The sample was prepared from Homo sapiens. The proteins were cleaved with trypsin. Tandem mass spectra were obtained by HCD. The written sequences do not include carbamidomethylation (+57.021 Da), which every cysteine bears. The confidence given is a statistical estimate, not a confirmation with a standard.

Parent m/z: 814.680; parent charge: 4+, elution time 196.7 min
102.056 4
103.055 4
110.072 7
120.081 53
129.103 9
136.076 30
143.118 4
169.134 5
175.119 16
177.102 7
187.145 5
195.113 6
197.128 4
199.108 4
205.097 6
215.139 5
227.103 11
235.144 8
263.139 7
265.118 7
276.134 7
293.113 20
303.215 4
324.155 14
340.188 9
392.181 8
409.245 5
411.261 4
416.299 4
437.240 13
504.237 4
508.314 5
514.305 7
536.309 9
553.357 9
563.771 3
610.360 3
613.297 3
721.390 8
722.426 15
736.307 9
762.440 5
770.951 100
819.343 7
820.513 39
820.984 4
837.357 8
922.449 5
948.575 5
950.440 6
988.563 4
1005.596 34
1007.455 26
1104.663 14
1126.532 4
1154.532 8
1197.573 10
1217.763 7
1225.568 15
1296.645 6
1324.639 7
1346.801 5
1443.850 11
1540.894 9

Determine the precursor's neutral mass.
Applying (m/z − 1.00728) × 4 yields 3254.691 Da.

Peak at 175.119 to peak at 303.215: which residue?
gap=128.096; residue=lysine (K); residue mass=128.095

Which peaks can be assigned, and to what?
mz,ion
175.119,y1
303.215,y2
416.299,y3
553.357,y4
820.513,y7
948.575,y8
1005.596,y9
1104.663,y10
1346.801,y12
1443.850,y13
722.426,y13++
1540.894,y14
770.951,y14++
514.305,y14+++
205.097,b2
736.307,b6
837.357,b7
950.440,b8
1007.455,b9
504.237,b9++
1154.532,b10
1225.568,b11
1324.639,b12
988.563,y9-NH3
762.440,y14-NH3++
819.343,b7-H2O
177.102,a2
922.449,a8
1126.532,a10
1197.573,a11
1296.645,a12
169.134,internal-VP-CO
187.145,internal-TI-CO
195.113,internal-PP
197.128,internal-VP
199.108,internal-PE-CO
215.139,internal-TI
227.103,internal-PE
235.144,internal-VY-CO
263.139,internal-VY
265.118,internal-YE-CO
276.134,internal-GFA
293.113,internal-YE
324.155,internal-PPE
340.188,internal-PEL
392.181,internal-VYE
437.240,internal-PPEL
536.309,internal-PPELV
102.056,immonium E
110.072,immonium H
120.081,immonium F
136.076,immonium Y

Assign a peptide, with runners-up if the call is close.
FGRDMETIGFAVYEVPPELVGQPAVHLKR
Posterior probability: 99%
Alternatives: none

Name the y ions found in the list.
y1, y2, y3, y4, y7, y8, y9, y10, y12, y13 and y14.

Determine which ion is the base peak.
The m/z 770.951 peak is y14++, meaning the last 14 residues (PPELVGQPAVHLKR), charge 2+.